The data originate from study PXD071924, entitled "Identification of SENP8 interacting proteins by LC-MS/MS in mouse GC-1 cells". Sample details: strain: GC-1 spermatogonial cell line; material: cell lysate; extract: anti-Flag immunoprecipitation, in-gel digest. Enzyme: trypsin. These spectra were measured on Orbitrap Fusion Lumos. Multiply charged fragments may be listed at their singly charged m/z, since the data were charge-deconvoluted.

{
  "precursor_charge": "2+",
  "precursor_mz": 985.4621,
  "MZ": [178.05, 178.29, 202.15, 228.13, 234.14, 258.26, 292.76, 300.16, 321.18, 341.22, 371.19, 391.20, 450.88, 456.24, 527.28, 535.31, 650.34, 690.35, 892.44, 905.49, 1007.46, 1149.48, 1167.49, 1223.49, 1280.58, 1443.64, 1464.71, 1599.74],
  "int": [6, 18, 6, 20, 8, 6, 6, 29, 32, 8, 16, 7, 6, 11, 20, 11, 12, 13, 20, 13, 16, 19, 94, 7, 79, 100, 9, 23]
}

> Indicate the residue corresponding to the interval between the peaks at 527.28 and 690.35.
The two peaks differ by 163.07; this matches tyrosine (Y), residue mass 163.06.

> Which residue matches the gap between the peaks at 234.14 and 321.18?
Gap of 87.04 observed, consistent with residue mass 87.03 for serine (S).

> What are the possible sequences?
ADLAK(+27.99)YIC(+57.02)DNQDTISSK - highly likely, 90%

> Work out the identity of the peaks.
228.13 is internal-AK(+27.99), 234.14 is y2, 300.16 is b3, 321.18 is y3, 341.22 is internal-LAK(+27.99), 371.19 is b4, 391.20 is internal-AK(+27.99)Y, 456.24 is internal-DLAK(+27.99), 527.28 is b5, 535.31 is y5, 650.34 is y6, 690.35 is b6, 892.44 is y8, 1007.46 is y9, 1149.48 is y10-H2O, 1167.49 is y10, 1280.58 is y11, 1443.64 is y12, 1599.74 is y13

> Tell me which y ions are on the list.
y2, y3, y5, y6, y8, y9, y10, y11, y12 and y13.

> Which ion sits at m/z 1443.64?
You are looking at y12 at m/z 1443.64, which corresponds to the last 12 residues (YICDNQDTISSK), charge 1+.

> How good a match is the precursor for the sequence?
Calculated m/z 985.4622 implies an error of -0.1 ppm.